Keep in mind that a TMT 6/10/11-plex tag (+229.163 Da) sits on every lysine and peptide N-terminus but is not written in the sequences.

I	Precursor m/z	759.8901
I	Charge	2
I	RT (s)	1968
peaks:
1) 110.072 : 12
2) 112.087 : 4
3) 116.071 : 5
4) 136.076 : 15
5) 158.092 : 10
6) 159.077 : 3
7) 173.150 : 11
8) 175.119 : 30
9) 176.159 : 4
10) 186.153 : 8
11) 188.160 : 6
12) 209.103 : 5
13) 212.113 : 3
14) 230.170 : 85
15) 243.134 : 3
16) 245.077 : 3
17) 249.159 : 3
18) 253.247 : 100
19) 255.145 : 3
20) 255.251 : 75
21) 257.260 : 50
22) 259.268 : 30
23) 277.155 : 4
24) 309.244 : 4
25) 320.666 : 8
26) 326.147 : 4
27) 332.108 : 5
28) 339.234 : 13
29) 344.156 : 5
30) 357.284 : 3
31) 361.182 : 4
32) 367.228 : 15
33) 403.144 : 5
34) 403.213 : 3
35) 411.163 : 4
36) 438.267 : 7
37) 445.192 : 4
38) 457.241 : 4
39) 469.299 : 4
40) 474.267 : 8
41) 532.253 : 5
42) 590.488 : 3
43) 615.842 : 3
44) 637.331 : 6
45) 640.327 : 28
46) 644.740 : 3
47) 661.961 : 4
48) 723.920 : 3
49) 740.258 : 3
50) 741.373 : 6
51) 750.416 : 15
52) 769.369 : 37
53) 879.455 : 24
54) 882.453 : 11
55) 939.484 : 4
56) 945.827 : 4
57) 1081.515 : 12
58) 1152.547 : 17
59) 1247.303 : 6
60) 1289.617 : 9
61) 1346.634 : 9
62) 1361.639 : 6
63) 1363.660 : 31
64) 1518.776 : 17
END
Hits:
1) HASDELYLGER (65%)
2) HASDEIYLGER (35%)
These differ only by I and L, which have the same mass.
Precursor neutral mass: 1517.766 Da
Peak annotations (top candidate): 175.119 y1, 361.182 y3, 474.267 y4, 637.331 y5, 750.416 y6, 879.455 y7, 1081.515 y9, 1152.547 y10, 367.228 b1, 438.267 b2, 640.327 b4, 769.369 b5, 882.453 b6, 158.092 y1-NH3, 344.156 y3-NH3, 457.241 y4-NH3, 532.253 y9-H2O²⁺, 339.234 a1, 741.373 a5, 1518.776 p, 332.108 SDE internal, 403.144 ASDE internal, 445.192 SDEL internal, 110.072 immonium H, 112.087 immonium R-NH3, 136.076 immonium Y, 230.170 cleaved tag

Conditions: Taxonomy: Lathyrus oleraceus subsp. oleraceus. Digestion: trypsin. What were the spectra measured on? Q Exactive.